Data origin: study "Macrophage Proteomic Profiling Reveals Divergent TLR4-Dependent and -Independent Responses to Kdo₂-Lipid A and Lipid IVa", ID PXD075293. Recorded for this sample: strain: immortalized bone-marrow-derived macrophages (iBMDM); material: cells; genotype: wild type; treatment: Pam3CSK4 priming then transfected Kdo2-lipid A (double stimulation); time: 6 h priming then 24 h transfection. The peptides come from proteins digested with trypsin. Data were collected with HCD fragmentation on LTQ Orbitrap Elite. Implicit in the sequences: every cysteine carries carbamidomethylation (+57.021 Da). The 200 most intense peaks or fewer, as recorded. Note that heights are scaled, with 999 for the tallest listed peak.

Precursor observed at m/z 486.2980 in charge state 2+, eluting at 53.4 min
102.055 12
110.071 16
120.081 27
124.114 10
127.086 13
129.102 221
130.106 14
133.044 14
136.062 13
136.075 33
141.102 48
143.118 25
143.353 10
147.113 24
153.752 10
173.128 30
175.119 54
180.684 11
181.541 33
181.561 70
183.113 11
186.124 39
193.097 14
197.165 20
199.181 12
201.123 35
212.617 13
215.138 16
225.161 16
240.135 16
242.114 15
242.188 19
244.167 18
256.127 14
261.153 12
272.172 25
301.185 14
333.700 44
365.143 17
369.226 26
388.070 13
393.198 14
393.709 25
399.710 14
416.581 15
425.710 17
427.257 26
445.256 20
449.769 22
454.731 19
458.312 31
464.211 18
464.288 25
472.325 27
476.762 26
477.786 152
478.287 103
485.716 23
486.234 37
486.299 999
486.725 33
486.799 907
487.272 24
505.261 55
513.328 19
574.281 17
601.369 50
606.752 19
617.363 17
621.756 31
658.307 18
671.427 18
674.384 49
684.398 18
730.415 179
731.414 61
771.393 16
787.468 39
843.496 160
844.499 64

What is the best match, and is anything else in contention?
{"KLEEALLR": "high"}

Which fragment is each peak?
m/z 175.12: y(1) +R
m/z 472.33: y(4) +ALL
m/z 601.37: y(5) +E
m/z 301.19: y(5)(2+)
m/z 730.42: y(6) +E
m/z 843.50: y(7) +L
m/z 242.19: b(2) +KL
m/z 684.40: b(6)
m/z 225.16: b(2)-NH3
m/z 333.70: b(6)-H2O(2+)
m/z 477.79: parent-NH3(2+)
m/z 486.30: parent(2+)
m/z 427.26: internal-EALL
m/z 102.06: imm E
m/z 478.29: parent-NH3(2+) M+1
m/z 486.80: parent(2+) M+1
m/z 731.41: y(6) M+1
m/z 844.50: y(7) M+1

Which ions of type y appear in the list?
y1, y4, y5, y6 and y7.

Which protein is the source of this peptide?
Dedicator of cytokinesis protein 8 (Dock8, Q8C147), residues 1364 to 1371.

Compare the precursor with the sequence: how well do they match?
The m/z calculates to 486.2978, so the error is +0.3 ppm.

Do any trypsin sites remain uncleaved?
1 missed, following K1.